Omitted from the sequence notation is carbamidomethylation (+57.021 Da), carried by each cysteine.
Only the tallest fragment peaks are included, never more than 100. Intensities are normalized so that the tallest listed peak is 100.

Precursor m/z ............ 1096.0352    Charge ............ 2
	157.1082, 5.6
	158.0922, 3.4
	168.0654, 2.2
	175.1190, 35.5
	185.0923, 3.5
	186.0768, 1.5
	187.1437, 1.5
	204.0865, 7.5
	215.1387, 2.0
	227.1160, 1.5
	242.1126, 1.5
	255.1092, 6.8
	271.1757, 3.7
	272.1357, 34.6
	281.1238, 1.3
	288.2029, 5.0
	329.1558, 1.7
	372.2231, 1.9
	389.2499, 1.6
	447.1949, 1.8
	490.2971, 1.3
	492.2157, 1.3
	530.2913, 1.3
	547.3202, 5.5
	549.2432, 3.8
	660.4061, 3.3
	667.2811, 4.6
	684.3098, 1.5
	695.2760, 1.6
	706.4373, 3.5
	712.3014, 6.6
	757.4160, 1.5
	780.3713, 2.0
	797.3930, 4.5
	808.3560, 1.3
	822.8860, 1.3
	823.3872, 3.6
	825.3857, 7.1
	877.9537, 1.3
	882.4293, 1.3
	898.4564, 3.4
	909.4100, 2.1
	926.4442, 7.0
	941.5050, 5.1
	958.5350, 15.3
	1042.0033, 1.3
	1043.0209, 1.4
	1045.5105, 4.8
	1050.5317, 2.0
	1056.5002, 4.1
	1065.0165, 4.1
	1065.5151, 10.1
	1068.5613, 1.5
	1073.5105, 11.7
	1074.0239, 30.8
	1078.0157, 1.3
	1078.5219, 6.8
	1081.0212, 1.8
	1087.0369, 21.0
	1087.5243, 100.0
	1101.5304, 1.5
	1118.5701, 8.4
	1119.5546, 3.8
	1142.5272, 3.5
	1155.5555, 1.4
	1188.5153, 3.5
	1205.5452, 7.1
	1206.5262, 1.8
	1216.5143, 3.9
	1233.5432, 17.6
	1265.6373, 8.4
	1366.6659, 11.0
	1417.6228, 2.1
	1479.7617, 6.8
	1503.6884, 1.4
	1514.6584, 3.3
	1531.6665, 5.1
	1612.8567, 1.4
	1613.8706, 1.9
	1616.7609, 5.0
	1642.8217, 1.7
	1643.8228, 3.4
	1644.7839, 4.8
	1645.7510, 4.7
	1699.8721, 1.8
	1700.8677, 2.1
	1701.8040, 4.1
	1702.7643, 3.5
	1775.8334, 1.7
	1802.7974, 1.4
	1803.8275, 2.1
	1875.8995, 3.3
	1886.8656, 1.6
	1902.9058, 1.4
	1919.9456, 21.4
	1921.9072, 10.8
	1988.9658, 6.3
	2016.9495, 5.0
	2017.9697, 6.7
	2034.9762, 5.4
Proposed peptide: RDGYGYLTFCPSNLGTTLR
Match confidence: 99%
Elemental formula: C96H147N27O30S | Calculated monoisotopic mass: 2190.0528 Da | Precursor mass error: +1.4 ppm | Explained intensity: 73% | Cleavages seen: 17 of 18 | Protein: Arginine kinase (DPMN_045310, A0A9D4I1A3) | Residues: 668-686 | Protein's organism: Dreissena polymorpha | Stretches of unproven order: P11-S12
Annotated peaks:
  175.1190 y1 +R
  288.2029 y2 +L
  389.2499 y3 +T
  490.2971 y4 +T
  547.3202 y5 +G
  660.4061 y6 +L
  958.5350 y9 +PSN
  1118.5701 y10 +C
  1265.6373 y11 +F
  1366.6659 y12 +T
  1479.7617 y13 +L
  1642.8217 y14 +Y
  1699.8721 y15 +G
  1919.9456 y17 +GY
  2034.9762 y18 +D
  272.1357 b2 +RD
  329.1558 b3 +G
  492.2157 b4 +Y
  549.2432 b5 +G
  712.3014 b6 +Y
  825.3857 b7 +L
  926.4442 b8 +T
  1073.5105 b9 +F
  1233.5432 b10 +C
  1417.6228 b12 +PS
  1531.6665 b13 +N
  822.8860 b14++ +L
  1802.7974 b16 +GT
  2016.9495 b18 +TL
  157.1082 y1-H2O
  158.0922 y1-NH3
  271.1757 y2-NH3
  372.2231 y3-NH3
  530.2913 y5-NH3
  757.4160 y7-NH3
  941.5050 y9-NH3
  1101.5304 y10-NH3
  1902.9058 y17-NH3
  2017.9697 y18-NH3
  255.1092 b2-NH3
  695.2760 b6-NH3
  808.3560 b7-NH3
  909.4100 b8-NH3
  1216.5143 b10-NH3
  1514.6584 b13-NH3
  1886.8656 b17-NH3
  684.3098 a6
  797.3930 a7
  1045.5105 a9
  1205.5452 a10
  1988.9658 a18
  1087.0369 precursor-H2O++
  1087.5243 precursor-NH3++
  185.0923 int(PS)
  187.1437 int(LT-CO)
  215.1387 int(LT)
  1700.8677 y15 13C

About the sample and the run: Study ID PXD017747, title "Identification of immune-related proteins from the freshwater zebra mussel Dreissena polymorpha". Organism: Dreissena polymorpha. Protease: trypsin. Recorded on Q Exactive HF.